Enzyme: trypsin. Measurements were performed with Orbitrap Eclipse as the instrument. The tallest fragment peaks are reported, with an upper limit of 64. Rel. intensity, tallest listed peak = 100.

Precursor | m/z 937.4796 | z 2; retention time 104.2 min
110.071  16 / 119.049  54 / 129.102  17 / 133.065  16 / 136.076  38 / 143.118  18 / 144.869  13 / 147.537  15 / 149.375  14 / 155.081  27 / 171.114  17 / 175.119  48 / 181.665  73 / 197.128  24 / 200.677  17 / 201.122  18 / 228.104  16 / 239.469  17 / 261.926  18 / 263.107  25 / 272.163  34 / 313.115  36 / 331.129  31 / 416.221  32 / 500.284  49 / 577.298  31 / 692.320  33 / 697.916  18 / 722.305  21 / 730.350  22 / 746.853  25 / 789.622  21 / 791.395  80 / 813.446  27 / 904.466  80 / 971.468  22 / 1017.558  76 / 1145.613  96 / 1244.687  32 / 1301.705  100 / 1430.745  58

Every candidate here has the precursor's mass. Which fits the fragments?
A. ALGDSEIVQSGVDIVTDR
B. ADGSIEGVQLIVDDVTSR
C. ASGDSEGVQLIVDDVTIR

B.

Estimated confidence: firm
Marked peaks: y1 at 175.119 | int(SI) at 201.122 | b4-H2O at 313.115 | b4 at 331.129 | y9-H2O 2+ at 500.284 | y5 at 577.298 | y6 at 692.320 | y7 at 791.395 | y8 at 904.466 | y9 at 1017.558 | y10 at 1145.613 | y11 at 1244.687 | y12 at 1301.705 | y13 at 1430.745